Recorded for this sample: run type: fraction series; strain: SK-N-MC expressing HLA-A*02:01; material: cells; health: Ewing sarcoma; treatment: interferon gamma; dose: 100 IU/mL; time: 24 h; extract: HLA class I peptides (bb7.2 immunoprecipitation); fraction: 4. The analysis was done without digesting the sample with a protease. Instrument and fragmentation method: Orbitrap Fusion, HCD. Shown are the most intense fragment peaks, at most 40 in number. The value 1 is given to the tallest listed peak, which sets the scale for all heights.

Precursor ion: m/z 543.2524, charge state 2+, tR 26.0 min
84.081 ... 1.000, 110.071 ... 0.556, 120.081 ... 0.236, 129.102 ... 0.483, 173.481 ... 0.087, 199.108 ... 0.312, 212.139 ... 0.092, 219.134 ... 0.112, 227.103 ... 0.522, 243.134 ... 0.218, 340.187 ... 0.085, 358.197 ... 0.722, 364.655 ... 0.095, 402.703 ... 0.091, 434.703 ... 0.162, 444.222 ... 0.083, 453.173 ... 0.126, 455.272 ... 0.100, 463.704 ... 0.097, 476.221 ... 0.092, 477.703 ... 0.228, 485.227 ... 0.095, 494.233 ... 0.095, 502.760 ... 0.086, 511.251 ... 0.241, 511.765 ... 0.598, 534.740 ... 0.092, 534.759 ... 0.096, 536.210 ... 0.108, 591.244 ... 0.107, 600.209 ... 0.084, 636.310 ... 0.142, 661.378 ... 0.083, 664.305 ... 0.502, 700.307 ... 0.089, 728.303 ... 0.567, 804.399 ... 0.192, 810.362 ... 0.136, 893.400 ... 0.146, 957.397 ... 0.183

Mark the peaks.
358.197 (y3 +PEL) | 810.362 (y7) | 957.397 (y8 +M[Oxidation]) | 591.244 (b5) | 728.303 (b6 +H) | 364.655 (b6^2+) | 477.703 (b8^2+ +PE) | 243.134 (y2-18) | 340.187 (y3-18) | 893.400 (y8-64) | 212.139 (b2-64) | 664.305 (b6-64) | 700.307 (a6) | 511.251 (prec-64^2+) | 534.740 (prec-17^2+) | 453.173 (internal DAEH) | 84.081 (Imm-K-17) | 110.071 (Imm-H)

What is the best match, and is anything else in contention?
KM[Oxidation]DAEHPEL (high, 99%)

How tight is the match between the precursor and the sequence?
m/z calculated: 543.2502. Resulting error: +4.0 ppm.